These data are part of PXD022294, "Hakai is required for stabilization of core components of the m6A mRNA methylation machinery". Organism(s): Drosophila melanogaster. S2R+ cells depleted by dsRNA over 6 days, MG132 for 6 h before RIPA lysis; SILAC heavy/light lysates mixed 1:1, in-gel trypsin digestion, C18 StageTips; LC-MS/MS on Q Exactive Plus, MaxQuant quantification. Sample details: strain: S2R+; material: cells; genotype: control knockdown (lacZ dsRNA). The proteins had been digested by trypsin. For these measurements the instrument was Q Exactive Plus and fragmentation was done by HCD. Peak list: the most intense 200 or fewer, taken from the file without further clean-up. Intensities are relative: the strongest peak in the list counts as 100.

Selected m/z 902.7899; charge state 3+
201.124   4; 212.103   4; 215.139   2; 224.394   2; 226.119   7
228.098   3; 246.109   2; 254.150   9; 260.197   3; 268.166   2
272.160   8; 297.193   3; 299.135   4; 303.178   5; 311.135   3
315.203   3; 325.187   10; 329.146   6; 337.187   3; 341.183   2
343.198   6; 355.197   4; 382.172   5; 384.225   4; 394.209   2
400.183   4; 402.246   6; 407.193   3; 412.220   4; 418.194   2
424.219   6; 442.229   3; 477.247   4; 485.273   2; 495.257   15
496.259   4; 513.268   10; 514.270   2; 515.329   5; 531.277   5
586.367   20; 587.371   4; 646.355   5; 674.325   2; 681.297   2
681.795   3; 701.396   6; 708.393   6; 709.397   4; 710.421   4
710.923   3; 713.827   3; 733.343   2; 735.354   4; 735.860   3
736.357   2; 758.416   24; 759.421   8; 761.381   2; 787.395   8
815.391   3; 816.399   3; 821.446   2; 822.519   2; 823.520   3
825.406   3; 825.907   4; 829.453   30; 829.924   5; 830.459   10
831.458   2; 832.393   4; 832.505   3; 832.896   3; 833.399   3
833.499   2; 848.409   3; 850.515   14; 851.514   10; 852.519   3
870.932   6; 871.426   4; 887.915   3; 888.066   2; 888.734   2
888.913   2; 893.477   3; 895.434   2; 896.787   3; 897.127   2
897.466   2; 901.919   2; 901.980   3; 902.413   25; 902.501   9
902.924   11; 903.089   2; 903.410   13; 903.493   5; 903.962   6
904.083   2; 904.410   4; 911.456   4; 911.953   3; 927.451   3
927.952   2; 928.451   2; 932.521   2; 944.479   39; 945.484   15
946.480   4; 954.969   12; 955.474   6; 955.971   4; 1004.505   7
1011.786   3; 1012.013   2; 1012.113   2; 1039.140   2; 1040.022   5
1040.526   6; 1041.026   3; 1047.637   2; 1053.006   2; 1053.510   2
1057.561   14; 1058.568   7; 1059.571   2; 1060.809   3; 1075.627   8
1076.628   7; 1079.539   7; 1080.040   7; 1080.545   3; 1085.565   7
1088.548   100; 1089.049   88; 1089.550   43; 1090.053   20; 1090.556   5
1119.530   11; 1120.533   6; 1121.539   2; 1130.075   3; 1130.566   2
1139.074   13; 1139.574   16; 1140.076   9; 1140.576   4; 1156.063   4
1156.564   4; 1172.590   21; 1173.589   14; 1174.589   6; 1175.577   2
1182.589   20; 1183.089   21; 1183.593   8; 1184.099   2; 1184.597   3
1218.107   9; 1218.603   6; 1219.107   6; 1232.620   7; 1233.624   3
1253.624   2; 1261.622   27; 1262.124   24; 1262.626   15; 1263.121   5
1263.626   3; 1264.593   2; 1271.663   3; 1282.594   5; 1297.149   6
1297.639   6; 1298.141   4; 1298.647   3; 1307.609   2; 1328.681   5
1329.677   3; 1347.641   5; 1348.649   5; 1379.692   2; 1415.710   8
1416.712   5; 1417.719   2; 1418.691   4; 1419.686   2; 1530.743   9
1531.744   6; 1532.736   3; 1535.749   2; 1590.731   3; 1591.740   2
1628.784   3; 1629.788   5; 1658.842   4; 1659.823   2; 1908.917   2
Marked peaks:
201.124	internal LS
228.098	internal SAS-H2O
246.109	internal SAS
254.150	b3-H2O+
268.166	internal PGL
272.160	b3+
303.178	y2+
315.203	a4+
325.187	b4-H2O+
343.198	b4+
355.197	internal PGLS
402.246	y3+
407.193	internal YKD
412.220	b5-H2O+
513.268	b6-H2O+
514.270	b6-H2O+ 13C
515.329	y4+
531.277	b6+
586.367	y5+
587.371	y5+ 13C
646.355	internal PGLSYK
701.396	y6+
758.416	y7+
759.421	y7+ 13C
816.399	b17-H2O++
825.406	b17++
825.907	b17++ 13C
829.453	y8+
829.924	y16++
830.459	y8+ 13C
831.458	y8+ 13C2
896.787	precursor-H2O+++
897.127	precursor-H2O+++ 13C
897.466	precursor-H2O+++ 13C2
911.456	y17++
911.953	y17++ 13C
927.451	y9-NH3+
928.451	y9-NH3+ 13C
944.479	y9+
945.484	y9+ 13C
946.480	y9+ 13C2
954.969	y18++
955.474	y18++ 13C
955.971	y18++ 13C2
1040.022	y20++
1040.526	y20++ 13C
1041.026	y20++ 13C2
1057.561	y10+
1058.568	y10+ 13C
1059.571	y10+ 13C2
1079.539	y21-H2O++
1080.040	y21-H2O++ 13C
1080.545	y21-H2O++ 13C2
1088.548	y21++
1089.049	y21++ 13C
1089.550	y21++ 13C2
1090.053	y21++ 13C3
1130.075	y22-H2O++
1139.074	y22++
1139.574	y22++ 13C
1140.076	y22++ 13C2
1140.576	y22++ 13C3
1172.590	y11+
1173.589	y11+ 13C
1174.589	y11+ 13C2
1182.589	y23++
1183.089	y23++ 13C
1183.593	y23++ 13C2
1184.099	y23++ 13C3
1218.107	y24++
1218.603	y24++ 13C
1219.107	y24++ 13C2
1261.622	y25++
1262.124	y25++ 13C
1262.626	y25++ 13C2
1263.121	y25++ 13C3
1271.663	y12+
1297.149	y26++
1328.681	y13+
1329.677	y13+ 13C
1415.710	y14+
1416.712	y14+ 13C
1417.719	y14+ 13C2
1418.691	b15-NH3+
1419.686	b15-NH3+ 13C
1530.743	y15+
1531.744	y15+ 13C
1532.736	y15+ 13C2
1658.842	y16+
1908.917	y18+
Proposed peptide: IASASTPGLSYKDSGVDIDAGDALVQR [secure]
Modifications: none
Chemical formula: C115H188N32O43
Theoretical neutral mass: 2705.3508 Da
Precursor mass error: -1.1 ppm
Intensity explained: 66%
Bonds covered: 24 of 26
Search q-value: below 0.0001
Residues the ladder does not order: G8-L9, Q26-R27